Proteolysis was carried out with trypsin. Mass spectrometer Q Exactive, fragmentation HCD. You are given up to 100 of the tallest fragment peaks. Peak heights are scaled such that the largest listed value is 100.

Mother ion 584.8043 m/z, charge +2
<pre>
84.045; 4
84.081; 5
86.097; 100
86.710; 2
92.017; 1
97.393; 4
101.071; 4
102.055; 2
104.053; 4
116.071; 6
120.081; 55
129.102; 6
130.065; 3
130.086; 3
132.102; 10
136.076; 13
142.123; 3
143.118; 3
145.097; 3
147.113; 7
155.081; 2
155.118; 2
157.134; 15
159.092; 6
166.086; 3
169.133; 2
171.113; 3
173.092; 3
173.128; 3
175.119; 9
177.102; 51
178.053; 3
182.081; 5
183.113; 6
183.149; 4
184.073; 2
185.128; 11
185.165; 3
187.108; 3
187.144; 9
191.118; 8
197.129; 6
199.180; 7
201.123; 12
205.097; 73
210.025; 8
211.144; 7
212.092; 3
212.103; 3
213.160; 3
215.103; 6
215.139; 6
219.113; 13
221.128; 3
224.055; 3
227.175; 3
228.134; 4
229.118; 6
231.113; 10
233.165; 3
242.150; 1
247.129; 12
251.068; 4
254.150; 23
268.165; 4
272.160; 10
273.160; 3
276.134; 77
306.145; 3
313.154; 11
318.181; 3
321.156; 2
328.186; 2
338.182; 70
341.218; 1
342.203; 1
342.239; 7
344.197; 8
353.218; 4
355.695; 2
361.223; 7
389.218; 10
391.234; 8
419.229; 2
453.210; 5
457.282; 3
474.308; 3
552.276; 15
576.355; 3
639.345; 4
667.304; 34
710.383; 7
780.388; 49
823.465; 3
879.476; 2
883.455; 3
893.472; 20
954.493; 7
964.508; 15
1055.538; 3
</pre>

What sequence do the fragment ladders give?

For the precursor at m/z 584.8043 in charge state 2+, the neutral mass is 1167.594 Da.

y ions in order from the C-terminus, measured from water plus a proton (19.018):
y1 175.119: +156.101 = R
y2 338.182: +163.063 = Y
y3 453.210: +115.028 = D
y4 552.276: +99.066 = V
y5 667.304: +115.028 = D
y6 780.388: +113.084 = L/I
y7 893.472: +113.084 = L/I
y8 964.508: +71.036 = A
Step from the last y ion to MH+: 204.09 = maybe F + G; order not shown

b series, N-terminal residue first, counted from a proton (1.007):
b2 205.097: +204.090 = maybe F + G; order not shown
b3 276.134: +71.037 = A
b4 389.218: +113.084 = L/I

Sequence with mass gaps: <gap 204.090>ALLDVDYR. Each L may be isoleucine.

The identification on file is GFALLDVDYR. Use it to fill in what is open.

Gap 204.090 -> GF (204.090)
The whole peptide comes to 1167.592 Da, against 1167.594 measured.

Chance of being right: 99%
Marked peaks: {"y1 +R": 175.119, "y2 +Y": 338.182, "y3 +D": 453.210, "y4 +V": 552.276, "y5 +D": 667.304, "y6 +L": 780.388, "y7 +L": 893.472, "y8 +A": 964.508, "b2 +GF": 205.097, "b3 +A": 276.134, "b4 +L": 389.218, "y2-NH3": 321.156, "a2": 177.102, "a4": 361.223, "int. AL-CO": 157.134, "int. AL": 185.128, "int. DV-CO": 187.108, "int. FA-CO": 191.118, "int. LL-CO": 199.180, "int. LD-CO": 201.123, "int. DV": 215.103, "int. FA": 219.113, "int. LL": 227.175, "int. LD": 229.118, "int. LDV": 328.186, "int. LLD": 342.203, "imm. L/I": 86.097, "imm. F": 120.081, "imm. Y": 136.076}